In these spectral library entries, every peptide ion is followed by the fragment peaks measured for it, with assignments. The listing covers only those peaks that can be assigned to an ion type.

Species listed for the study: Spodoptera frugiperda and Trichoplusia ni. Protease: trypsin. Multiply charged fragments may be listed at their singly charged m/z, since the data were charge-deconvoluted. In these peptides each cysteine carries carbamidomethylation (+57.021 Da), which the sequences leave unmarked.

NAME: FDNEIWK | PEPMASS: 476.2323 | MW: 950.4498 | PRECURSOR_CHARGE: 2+
mz, Abundance, assignment
120.0811, 100, F immonium
129.1027, 4, y1-18
130.0867, 6, y1-17
147.1132, 11, y1
159.0920, 7, W immonium
230.0778, 5, int DN
235.1081, 18, a2
244.0931, 10, int NE
263.1030, 13, b2
316.1654, 5, y2-17
333.1927, 47, y2
357.1774, 10, int NEI
359.1201, 22, int DNE
377.1454, 3, b3
446.2771, 11, y3
472.2057, 9, int DNEI
506.1890, 6, b4
557.3099, 3, y4-18
575.3201, 7, y4
672.3366, 5, y5-17
689.3633, 34, y5
787.3658, 9, y6-17
804.3900, 62, y6
How sure: 99%

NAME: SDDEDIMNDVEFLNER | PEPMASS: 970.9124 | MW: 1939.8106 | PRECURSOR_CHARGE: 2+
mz, Abundance, assignment
175.0719, 2, a2
175.1193, 7, y1
203.0667, 6, b2
217.0818, 2, int DE-28
245.0771, 11, int DE
300.0839, 3, b3-18
304.1612, 4, y2
318.0931, 15, b3
342.0937, 3, int DDE-18
360.1051, 20, int DDE
418.2045, 13, y3
419.1428, 2, a4
429.1264, 3, b4-18
447.1364, 7, b4
475.1300, 4, int DDED
531.2888, 10, y4
544.1532, 10, b5-18
562.1641, 22, b5
647.2474, 4, a6
657.2394, 3, b6-18
675.2493, 6, b6
678.3571, 23, y5
807.3999, 28, y6
906.4694, 28, y7
1021.4966, 25, y8
1118.5123, 7, y9-17
1135.5385, 56, y9
1248.5653, 2, y10-18
1249.5566, 8, y10-17
1266.5786, 100, y10
1379.6595, 22, y11
1494.6897, 12, y12
How sure: 99%

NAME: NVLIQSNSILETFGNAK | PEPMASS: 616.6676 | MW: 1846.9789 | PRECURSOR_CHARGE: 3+
mz, Abundance, assignment
186.1233, 45, a2
214.1186, 36, b2
327.2048, 22, b3
389.2183, 20, y4
431.2342, 13, y8-18^2
536.2794, 29, y5
637.3300, 62, y6
766.3765, 63, y7
856.4529, 19, b8
879.4584, 100, y8
1280.6538, 7, y12
How sure: 99%

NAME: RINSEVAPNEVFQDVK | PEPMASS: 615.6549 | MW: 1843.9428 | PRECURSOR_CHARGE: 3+
mz, Abundance, assignment
147.1133, 7, y1
171.1132, 12, int VA
212.1035, 11, int PN
228.1346, 9, int IN
244.0933, 15, int NE
246.1817, 12, y2
341.1464, 15, int PNE
343.1607, 12, int NEV
391.1613, 8, int FQD
489.2700, 7, y4
600.3118, 61, b5
636.3366, 35, y5
671.3857, 11, a6
699.3804, 57, b6
735.4082, 19, y6
742.4219, 46, a7
770.4172, 100, b7
864.4492, 18, y7
978.4901, 28, y8
1057.5262, 7, y9-18
1075.5427, 72, y9
1110.5571, 10, b10
How sure: 99%

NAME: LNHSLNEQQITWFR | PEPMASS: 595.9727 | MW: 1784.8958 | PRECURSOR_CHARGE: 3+
mz, Abundance, assignment
159.0915, 5, W immonium
175.1188, 11, y1
244.0917, 5, int NE
305.1617, 10, y4^2
322.1878, 14, y2
365.1935, 8, b3
396.1899, 5, b7-17^2
452.2245, 9, b4
508.2665, 26, y3
547.3005, 6, b5-18
565.3062, 9, b5
609.3154, 100, y4
662.3279, 9, b6-17
679.3508, 16, b6
722.3986, 79, y5
790.3848, 4, b7-18
791.3762, 4, b7-17
808.3958, 32, b7
833.4344, 17, y6-17
850.4576, 61, y6
936.4573, 24, b8
961.4943, 6, y7-17
1064.5120, 14, b9
How sure: 99%

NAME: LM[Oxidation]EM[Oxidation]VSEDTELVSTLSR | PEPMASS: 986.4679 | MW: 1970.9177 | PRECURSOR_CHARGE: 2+
mz, Abundance, assignment
261.1265, 7, b2
277.0853, 10, int M[Oxidation]E
390.1711, 11, b3
563.3129, 29, y5
662.3820, 11, y6
775.4673, 7, y7
1005.5669, 22, y9
1120.5848, 12, y10
1249.6200, 21, y11
1336.6569, 100, y12
1435.7155, 28, y13
How sure: 99%